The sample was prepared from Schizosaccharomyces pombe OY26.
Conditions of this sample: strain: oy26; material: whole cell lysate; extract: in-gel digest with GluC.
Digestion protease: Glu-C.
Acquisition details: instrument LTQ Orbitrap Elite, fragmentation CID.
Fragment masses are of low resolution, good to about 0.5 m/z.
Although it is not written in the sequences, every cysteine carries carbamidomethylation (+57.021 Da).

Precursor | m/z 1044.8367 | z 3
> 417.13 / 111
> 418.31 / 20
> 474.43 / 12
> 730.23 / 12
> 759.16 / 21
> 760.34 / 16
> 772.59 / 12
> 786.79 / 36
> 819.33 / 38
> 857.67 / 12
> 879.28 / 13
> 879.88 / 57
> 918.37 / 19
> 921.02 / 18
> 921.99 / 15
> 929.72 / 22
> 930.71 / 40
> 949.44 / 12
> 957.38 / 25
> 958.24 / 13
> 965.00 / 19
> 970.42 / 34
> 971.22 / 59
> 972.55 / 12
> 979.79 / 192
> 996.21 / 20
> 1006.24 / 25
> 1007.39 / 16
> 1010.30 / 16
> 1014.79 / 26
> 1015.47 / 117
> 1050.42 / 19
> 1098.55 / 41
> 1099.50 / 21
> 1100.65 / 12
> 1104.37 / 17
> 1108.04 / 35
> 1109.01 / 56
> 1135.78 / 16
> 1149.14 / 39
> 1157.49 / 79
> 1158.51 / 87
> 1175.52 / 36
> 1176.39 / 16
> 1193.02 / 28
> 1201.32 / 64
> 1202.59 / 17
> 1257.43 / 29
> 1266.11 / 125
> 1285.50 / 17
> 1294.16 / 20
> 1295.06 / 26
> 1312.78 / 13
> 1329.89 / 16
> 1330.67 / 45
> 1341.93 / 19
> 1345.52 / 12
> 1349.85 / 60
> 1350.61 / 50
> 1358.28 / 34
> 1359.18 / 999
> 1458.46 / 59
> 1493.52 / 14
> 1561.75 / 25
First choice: MKLTPNVGSDRSWVWTVAADVSEGEPTAE (99%)
PTMs: none | Molecular formula: C136H210N36O47S | Monoisotopic mass: 3131.4870 Da | Precursor mass error: +0.4 ppm | Matched intensity: 27% | Protein match: Ran-specific GTPase-activating protein 1 (sbp1, Q09717) | Position in protein: 154-182 | Protein's organism: Schizosaccharomyces pombe | Order taken from the database: M1-V14, W15-V17, A18-D20, P26-E29
Ion assignments:
ion	m/z
y4	417.13
y8	819.33
y12	1175.52
y15	1561.75
b17++	979.79
b20++	1108.04
b22++	1201.32
b23++	1266.11
b24++	1294.16
y12-NH3	1158.51
b18-H2O++	1006.24
b25-H2O++	1349.85
y4 isotope	418.31
y12 isotope	1176.39